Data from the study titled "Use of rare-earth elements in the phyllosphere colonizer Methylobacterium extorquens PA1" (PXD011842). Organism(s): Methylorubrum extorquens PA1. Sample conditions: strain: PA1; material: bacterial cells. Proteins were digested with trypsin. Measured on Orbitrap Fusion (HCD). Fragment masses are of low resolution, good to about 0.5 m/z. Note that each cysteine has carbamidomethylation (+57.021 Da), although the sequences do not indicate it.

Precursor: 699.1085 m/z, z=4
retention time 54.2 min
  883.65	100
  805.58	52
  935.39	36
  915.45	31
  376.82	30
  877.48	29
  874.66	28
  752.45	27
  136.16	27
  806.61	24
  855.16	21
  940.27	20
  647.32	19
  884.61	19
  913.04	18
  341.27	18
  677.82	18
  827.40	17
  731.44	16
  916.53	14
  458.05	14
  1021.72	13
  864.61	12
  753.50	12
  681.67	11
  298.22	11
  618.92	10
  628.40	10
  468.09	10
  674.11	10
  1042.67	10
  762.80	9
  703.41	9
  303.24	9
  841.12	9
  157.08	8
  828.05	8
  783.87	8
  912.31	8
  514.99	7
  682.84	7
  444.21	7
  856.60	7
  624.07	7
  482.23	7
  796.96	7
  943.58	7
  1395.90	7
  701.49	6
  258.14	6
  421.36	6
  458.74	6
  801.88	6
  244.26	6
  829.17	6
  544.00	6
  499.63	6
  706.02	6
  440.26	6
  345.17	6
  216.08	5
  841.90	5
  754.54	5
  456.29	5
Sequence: LRPDQAAYIGVSQTGPFKPEHYRY
Match confidence: high
Theoretical neutral mass: 2792.4034 Da
Error: +0.5 ppm
Bonds covered: 10 of 23
From protein: Adenosylhomocysteinase (ahcY, A9VYP7)
Neutral mass: 2792.405 Da
Residues the ladder does not order: L1-D4, Q5-A6, S12-G15, F17-K18, P19-Y24
Peak annotations:
ion	m/z
immonium Y	136.16
b6 2+	341.27
b7 2+	376.82
b4	482.23
b9 2+	514.99
y9 2+	618.92
y17 3+ or b6	681.67
b7	752.45
b7 13C	753.50
y13 2+	805.58
b16 2+	828.05
y14 2+	855.16
y6	864.61
y15-H2O 2+	874.66
y15 2+	883.65
b8	915.45
b8 13C	916.53
y16 2+	940.27
y17 2+	1021.72